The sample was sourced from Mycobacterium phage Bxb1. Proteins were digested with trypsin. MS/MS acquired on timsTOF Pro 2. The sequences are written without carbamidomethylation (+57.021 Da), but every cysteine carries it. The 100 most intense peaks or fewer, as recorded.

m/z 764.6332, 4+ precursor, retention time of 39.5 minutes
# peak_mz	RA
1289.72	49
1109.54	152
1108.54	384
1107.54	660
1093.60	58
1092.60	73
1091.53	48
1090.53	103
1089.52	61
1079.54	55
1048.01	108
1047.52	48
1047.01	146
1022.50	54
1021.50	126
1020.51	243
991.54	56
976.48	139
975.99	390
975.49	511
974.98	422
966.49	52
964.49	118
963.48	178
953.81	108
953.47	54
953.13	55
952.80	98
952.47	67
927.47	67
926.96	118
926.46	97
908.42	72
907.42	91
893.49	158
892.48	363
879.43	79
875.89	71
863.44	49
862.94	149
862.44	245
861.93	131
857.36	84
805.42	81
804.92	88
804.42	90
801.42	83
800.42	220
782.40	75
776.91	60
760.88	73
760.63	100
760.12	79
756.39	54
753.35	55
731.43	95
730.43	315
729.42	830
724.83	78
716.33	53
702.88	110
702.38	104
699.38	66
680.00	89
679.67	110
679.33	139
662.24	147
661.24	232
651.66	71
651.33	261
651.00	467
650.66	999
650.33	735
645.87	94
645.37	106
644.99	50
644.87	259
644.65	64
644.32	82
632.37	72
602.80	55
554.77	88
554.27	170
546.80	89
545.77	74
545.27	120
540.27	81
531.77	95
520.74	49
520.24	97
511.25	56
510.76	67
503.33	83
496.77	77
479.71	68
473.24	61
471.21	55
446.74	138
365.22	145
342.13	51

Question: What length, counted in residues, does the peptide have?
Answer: It has 28 residues.

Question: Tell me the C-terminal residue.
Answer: Lysine (K).

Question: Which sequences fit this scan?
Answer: SLLDRGGTYGSPEDGFDPVTVYPEVTRK
Reliability: near certain
Competing matches: none

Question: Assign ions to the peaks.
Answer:
* 342.13 = internal PED
* 365.22 = y6++
* 446.74 = y7++
* 473.24 = b9-H2O++
* 503.33 = y4
* 510.76 = b10++
* 545.27 = b11-H2O++
* 545.77 = b11-H2O++ isotope
* 546.80 = y9++
* 554.27 = b11++
* 554.77 = b11++ isotope
* 602.80 = b12++
* 632.37 = y5
* 644.87 = y11++
* 645.37 = y11++ isotope
* 645.87 = y11++ 2nd isotope
* 650.33 = y17+++
* 650.66 = y17+++ isotope
* 651.00 = y17+++ 2nd isotope
* 651.33 = y17+++ 3rd isotope
* 661.24 = internal PEDGFD
* 662.24 = internal PEDGFD isotope
* 679.33 = y18+++
* 679.67 = y18+++ isotope
* 680.00 = y18+++ 2nd isotope
* 699.38 = b7
* 702.38 = y12++
* 702.88 = y12++ isotope
* 716.33 = b14-NH3++
* 724.83 = b14++
* 729.42 = y6
* 730.43 = y6 isotope
* 731.43 = y6 2nd isotope
* 753.35 = b15++
* 760.12 = prec-H2O++++
* 782.40 = b8-H2O
* 800.42 = b8
* 801.42 = b8 isotope
* 804.42 = y14++
* 804.92 = y14++ isotope
* 805.42 = y14++ 2nd isotope
* 861.93 = y15++
* 862.44 = y15++ isotope
* 862.94 = y15++ 2nd isotope
* 863.44 = y15++ 3rd isotope
* 875.89 = b17-NH3++
* 892.48 = y7
* 893.49 = y7 isotope
* 926.46 = y16++
* 926.96 = y16++ isotope
* 952.47 = y26+++
* 952.80 = y26+++ isotope
* 953.13 = y26+++ 2nd isotope
* 953.47 = y26+++ 3rd isotope
* 963.48 = b9
* 964.49 = b9 isotope
* 966.49 = y17-NH3++
* 974.98 = y17++
* 975.49 = y17++ isotope
* 975.99 = y17++ 2nd isotope
* 976.48 = y17++ 3rd isotope
* 991.54 = y8
* 1020.51 = b10
* 1047.01 = y19++
* 1047.52 = y19++ isotope
* 1048.01 = y19++ 2nd isotope
* 1079.54 = a11
* 1089.52 = b11-H2O
* 1090.53 = b11-NH3
* 1091.53 = b11-NH3 isotope
* 1092.60 = y9
* 1093.60 = y9 isotope
* 1107.54 = b11
* 1108.54 = b11 isotope
* 1109.54 = b11 2nd isotope

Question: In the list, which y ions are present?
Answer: y4, y5, y6, y7, y8, y9, y11, y12, y14, y15, y16, y17, y18, y19 and y26.